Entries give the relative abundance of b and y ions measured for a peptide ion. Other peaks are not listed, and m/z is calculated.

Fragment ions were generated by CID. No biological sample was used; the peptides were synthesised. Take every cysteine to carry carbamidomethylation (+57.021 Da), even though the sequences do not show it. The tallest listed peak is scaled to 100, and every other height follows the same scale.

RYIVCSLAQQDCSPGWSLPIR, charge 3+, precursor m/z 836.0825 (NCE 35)
385.256|57.0 [y3] 386.229|11.0 [y6(2+)] 433.256|6.0 [b3] 446.739|2.0 [b7(2+)] 463.266|27.0 [y8(2+)] 482.258|7.0 [b8(2+)] 498.340|23.0 [y4] 506.782|7.0 [y9(2+)]
532.324|11.0 [b4] 546.287|5.0 [b9(2+)] 585.372|63.0 [y5] 586.798|23.0 [y10(2+)] 610.316|14.0 [b10(2+)] 644.311|5.0 [y11(2+)] 667.830|12.0 [b11(2+)] 692.355|8.0 [b5]
708.340|14.0 [y12(2+)] 747.845|17.0 [b12(2+)] 771.451|15.0 [y6] 772.370|32.0 [y13(2+)] 779.387|13.0 [b6] 791.361|47.0 [b13(2+)] 807.888|35.0 [y14(2+)] 828.473|7.0 [y7]
864.430|3.0 [y15(2+)] 868.398|10.0 [b15(2+)] 892.471|21.0 [b7] 907.946|6.0 [y16(2+)] 925.525|67.0 [y8] 961.438|75.0 [b16(2+)] 963.508|25.0 [b8] 987.962|9.0 [y17(2+)]
1004.954|39.0 [b17(2+)] 1012.557|24.0 [y9] 1037.496|8.0 [y18(2+)] 1061.496|100.0 [b18(2+)] 1091.567|13.0 [b9] 1094.038|3.0 [y19(2+)] 1110.022|5.0 [b19(2+)] 1166.564|18.0 [b20(2+)]
1172.588|13.0 [y10] 1175.570|2.0 [y20(2+)] 1219.625|5.0 [b10] 1287.615|15.0 [y11] 1334.652|5.0 [b11] 1415.674|6.0 [y12] 1494.683|4.0 [b12] 1543.732|2.0 [y13]
1581.715|10.0 [b13]

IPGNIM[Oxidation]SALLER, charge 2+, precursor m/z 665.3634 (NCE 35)
304.162|2.0 [y2] 382.208|5.0 [b4] 417.246|4.0 [y3] 495.293|3.0 [b5] 530.330|5.0 [y4] 531.784|1.0 [y9(2+)] 560.295|1.0 [y10(2+)] 601.367|6.0 [y5]
608.821|100.0 [y11(2+)] 642.328|4.0 [b6] 688.399|7.0 [y6] 800.397|2.0 [b8] 835.434|13.0 [y7] 913.481|2.0 [b9] 948.518|5.0 [y8] 1062.561|2.0 [y9]
1119.583|9.0 [y10] 1155.608|2.0 [b11] 1216.635|2.0 [y11]

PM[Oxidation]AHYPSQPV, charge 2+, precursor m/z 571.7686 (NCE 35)
215.139|57.0 [y2] 343.198|1.0 [y3] 453.191|6.0 [b4] 464.703|15.0 [b8(2+)] 513.229|10.0 [b9(2+)] 527.282|24.0 [y5] 616.255|26.0 [b5] 690.346|7.0 [y6]
713.308|2.0 [b6] 800.340|3.0 [b7] 898.442|1.0 [y8] 928.398|100.0 [b8]

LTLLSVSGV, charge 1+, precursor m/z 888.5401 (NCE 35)
262.140|4.8 [y3] 328.223|6.3 [b3] 441.307|4.8 [b4] 448.240|27.0 [y5] 528.339|19.0 [b5] 561.324|25.4 [y6] 627.408|100.0 [b6] 674.408|49.2 [y7]
714.440|41.3 [b7] 771.461|41.3 [b8] 775.456|19.0 [y8]

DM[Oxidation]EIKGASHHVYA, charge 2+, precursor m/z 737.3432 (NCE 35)
263.070|7.0 [b2] 352.187|2.0 [y3] 392.112|9.0 [b3] 489.246|5.0 [y4] 493.224|1.0 [b9(2+)] 505.196|8.0 [b4] 541.791|2.0 [y10(2+)] 561.753|29.0 [b10(2+)]
606.312|10.0 [y11(2+)] 611.288|100.0 [b11(2+)] 626.305|10.0 [y5] 679.830|76.0 [y12(2+)] 690.313|1.0 [b6] 692.819|73.0 [b12(2+)] 713.337|8.0 [y6] 761.350|4.0 [b7]
784.374|1.0 [y7] 841.395|17.0 [y8] 848.382|6.0 [b8] 969.490|11.0 [y9] 985.441|12.0 [b9] 1082.574|4.0 [y10] 1122.500|7.0 [b10] 1211.617|2.0 [y11]
1221.568|2.0 [b11]

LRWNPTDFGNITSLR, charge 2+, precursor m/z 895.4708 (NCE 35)
270.192|2.0 [b2] 375.235|2.0 [y3] 456.272|1.0 [b3] 476.283|2.0 [y4] 570.315|7.0 [b4] 589.367|2.0 [y5] 601.291|2.0 [b10(2+)] 610.817|2.0 [y11(2+)]
657.833|2.0 [b11(2+)] 703.410|2.0 [y6] 708.357|1.0 [b12(2+)] 760.431|7.0 [y7] 768.415|2.0 [b6] 883.442|100.0 [b7] 907.500|100.0 [y8] 1022.527|4.0 [y9]
1030.510|3.0 [b8] 1087.532|2.0 [b9] 1123.574|2.0 [y10] 1201.575|4.0 [b10] 1220.627|20.0 [y11] 1314.659|3.0 [b11] 1334.670|5.0 [y12] 1415.707|2.0 [b12]
1502.739|1.0 [b13] 1520.749|9.0 [y13] 1615.823|4.0 [b14]

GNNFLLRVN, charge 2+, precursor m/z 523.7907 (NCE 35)
172.072|4.0 [b2] 232.129|14.0 [y2] 286.115|6.0 [b3] 388.230|71.0 [y3] 408.230|11.0 [b7(2+)] 433.183|30.0 [b4] 438.259|14.0 [y7(2+)] 457.764|10.0 [b8(2+)]
495.280|75.0 [y8(2+)] 501.314|100.0 [y4] 546.267|14.0 [b5] 614.398|64.0 [y5] 659.351|22.0 [b6] 761.467|18.0 [y6] 815.452|28.0 [b7] 875.510|8.0 [y7]
914.521|40.0 [b8]

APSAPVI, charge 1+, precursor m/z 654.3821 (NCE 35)
231.170|3.0 [y2] 256.129|5.0 [b3] 327.166|20.0 [b4] 328.223|100.0 [y3] 399.260|11.0 [y4] 424.219|5.0 [b5] 486.292|3.0 [y5] 523.287|63.0 [b6]
583.345|8.0 [y6]

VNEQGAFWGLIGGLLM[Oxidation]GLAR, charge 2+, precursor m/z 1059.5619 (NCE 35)
359.240|1.0 [y3] 416.262|9.0 [y4] 471.220|1.0 [b4] 528.241|1.0 [b5] 563.297|10.0 [y5] 565.342|2.0 [y11(2+)] 599.278|2.0 [b6] 676.381|19.0 [y6]
686.892|2.0 [y13(2+)] 746.347|7.0 [b7] 760.426|2.0 [y14(2+)] 789.465|10.0 [y7] 795.945|2.0 [y15(2+)] 824.456|1.0 [y16(2+)] 846.487|28.0 [y8] 888.485|11.0 [y17(2+)]
903.508|100.0 [y9] 932.426|11.0 [b8] 953.006|4.0 [y18(2+)] 989.448|5.0 [b9] 1010.028|2.0 [y19(2+)] 1016.592|33.0 [y10] 1102.532|10.0 [b10] 1129.676|10.0 [y11]
1186.698|53.0 [y12] 1215.616|23.0 [b11] 1272.637|11.0 [b12] 1329.659|3.0 [b13] 1372.777|35.0 [y13] 1442.743|4.0 [b14] 1519.845|17.0 [y14] 1555.827|5.0 [b15]
1590.882|2.0 [y15] 1647.904|7.0 [y16] 1702.862|3.0 [b16] 1759.884|2.0 [b17] 1872.968|3.0 [b18] 1944.005|3.0 [b19]

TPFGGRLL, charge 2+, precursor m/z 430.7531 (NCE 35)
132.102|1.0 [y1] 199.108|15.0 [b2] 245.186|4.0 [y2] 308.664|2.0 [b6(2+)] 331.703|57.0 [y6(2+)] 346.176|13.0 [b3] 365.206|8.0 [b7(2+)] 380.229|100.0 [y7(2+)]
403.198|6.0 [b4] 458.309|13.0 [y4] 515.330|57.0 [y5] 616.320|1.0 [b6] 662.398|57.0 [y6] 729.404|2.0 [b7] 759.451|2.0 [y7]